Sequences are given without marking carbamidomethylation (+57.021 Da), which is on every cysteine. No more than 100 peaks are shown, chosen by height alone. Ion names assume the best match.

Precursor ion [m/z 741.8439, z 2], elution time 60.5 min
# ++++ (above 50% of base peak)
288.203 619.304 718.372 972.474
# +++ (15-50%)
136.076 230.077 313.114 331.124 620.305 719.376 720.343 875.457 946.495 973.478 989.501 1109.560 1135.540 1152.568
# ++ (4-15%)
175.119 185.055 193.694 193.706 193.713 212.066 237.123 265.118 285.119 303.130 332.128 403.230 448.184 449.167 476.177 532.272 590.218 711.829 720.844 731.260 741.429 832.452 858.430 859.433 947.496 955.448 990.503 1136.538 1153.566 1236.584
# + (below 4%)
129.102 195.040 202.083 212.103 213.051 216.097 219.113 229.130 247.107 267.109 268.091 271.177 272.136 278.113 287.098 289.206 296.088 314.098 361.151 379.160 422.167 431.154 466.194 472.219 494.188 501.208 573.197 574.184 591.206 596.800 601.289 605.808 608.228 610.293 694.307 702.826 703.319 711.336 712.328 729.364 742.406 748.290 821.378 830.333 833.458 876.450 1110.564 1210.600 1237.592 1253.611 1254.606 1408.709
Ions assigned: y(5)+ 619.304; y(2)+ 288.203; y(6)+ 718.372; y(8)-NH3+ 972.474; b(2)+ 230.077; b(3)+ 331.124; b(3)-H2O+ 313.114; y(8)+ 989.501; y(9)-NH3+ 1135.540; y(6)+ 13C 719.376; y(5)+ 13C 620.305; y(8)-NH3+ 13C 973.478; Y immonium 136.076; y(7)+ 875.457; y(9)+ 1152.568; TY-CO internal 237.123; y(7)-NH3+ 858.430; y(1)+ 175.119; y(4)+ 532.272; b(4)-H2O+ 476.177; y(3)+ 403.230; y(8)+ 13C 990.503; a(3)+ 303.130; TY internal 265.118; y(10)-NH3+ 1236.584; b(2)-H2O+ 212.066; y(9)-NH3+ 13C 1136.538; y(9)+ 13C 1153.566; y(7)-NH3+ 13C 859.433; b(5)-H2O+ 590.218; b(3)+ 13C 332.128; a(2)+ 202.083; b(3)-NH3+ 314.098; b(5)+ 608.228; b(4)+ 494.188; y(10)+ 1253.611; NTY-H2O internal 361.151; b(2)-NH3+ 213.051; b(5)-NH3+ 591.206; y(2)+ 13C 289.206; y(10)-NH3+ 13C 1237.592; YN internal 278.113; TY-H2O internal 247.107; NTY internal 379.160; y(10)+ 13C 1254.606; b(6)-NH3+ 748.290; y(5)-H2O+ 601.289; NR[Deamidated] internal 272.136; NT internal 216.097; y(2)-NH3+ 271.177; a(4)+ 466.194
Likeliest peptide: DNTYNR[Deamidated]VSEDLR 0.99
PTMs: citrullination on R6; Elemental formula: C60H95N19O25; Theoretical neutral mass: 1481.6747 Da; Precursor error: -0.9 ppm; Taxon: Homo sapiens; Precursor neutral mass: 1481.673 Da; Residues whose order the peaks leave open: D1-N2

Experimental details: Sample species: Homo sapiens. Experimental condition: material: saliva; clinical group: healthy; fraction: 5. The protease used was trypsin. Fragmentation was carried out by HCD.